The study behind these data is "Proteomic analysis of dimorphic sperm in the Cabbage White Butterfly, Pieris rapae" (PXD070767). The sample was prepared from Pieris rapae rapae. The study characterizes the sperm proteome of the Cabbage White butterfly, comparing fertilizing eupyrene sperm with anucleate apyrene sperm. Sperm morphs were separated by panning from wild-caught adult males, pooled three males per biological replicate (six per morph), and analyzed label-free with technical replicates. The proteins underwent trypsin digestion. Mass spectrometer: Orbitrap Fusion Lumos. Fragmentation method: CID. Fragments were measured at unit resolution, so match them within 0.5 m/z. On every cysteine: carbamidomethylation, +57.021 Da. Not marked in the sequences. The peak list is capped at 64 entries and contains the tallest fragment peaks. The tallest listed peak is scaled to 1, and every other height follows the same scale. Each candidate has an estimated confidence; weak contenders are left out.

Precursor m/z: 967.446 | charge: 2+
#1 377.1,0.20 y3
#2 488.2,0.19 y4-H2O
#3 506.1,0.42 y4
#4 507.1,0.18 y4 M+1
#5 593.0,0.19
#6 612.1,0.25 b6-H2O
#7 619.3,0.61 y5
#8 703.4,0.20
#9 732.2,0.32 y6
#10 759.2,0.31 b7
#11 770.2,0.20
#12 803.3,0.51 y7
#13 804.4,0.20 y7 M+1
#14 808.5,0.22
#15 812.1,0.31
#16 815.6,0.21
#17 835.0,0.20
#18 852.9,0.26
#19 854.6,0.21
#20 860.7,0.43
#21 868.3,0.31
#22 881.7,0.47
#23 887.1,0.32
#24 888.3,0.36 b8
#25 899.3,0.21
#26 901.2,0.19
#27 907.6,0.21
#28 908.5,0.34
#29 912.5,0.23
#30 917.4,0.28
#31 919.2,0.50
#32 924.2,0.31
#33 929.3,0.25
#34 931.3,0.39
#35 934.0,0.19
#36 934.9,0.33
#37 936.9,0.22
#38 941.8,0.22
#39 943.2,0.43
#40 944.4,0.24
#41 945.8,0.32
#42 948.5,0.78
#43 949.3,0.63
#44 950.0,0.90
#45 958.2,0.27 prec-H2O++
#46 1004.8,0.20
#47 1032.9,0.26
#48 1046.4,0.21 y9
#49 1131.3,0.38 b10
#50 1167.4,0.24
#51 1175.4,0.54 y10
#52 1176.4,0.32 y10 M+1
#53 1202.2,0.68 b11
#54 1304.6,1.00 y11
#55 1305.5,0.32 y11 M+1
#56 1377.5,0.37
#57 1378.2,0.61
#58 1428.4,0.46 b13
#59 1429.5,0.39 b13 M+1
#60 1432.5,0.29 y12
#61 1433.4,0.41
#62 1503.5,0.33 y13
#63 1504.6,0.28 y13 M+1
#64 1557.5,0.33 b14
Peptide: ATEEAQEENEALLETEK - secure, 99%
Molecular formula: C79H128N20O36
Calculated mass: 1932.8800 Da
Intensity explained: 42%
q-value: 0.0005
Protein: Dynein regulatory complex subunit 4 (PMACD_LOCUS6179, A0A821RM67)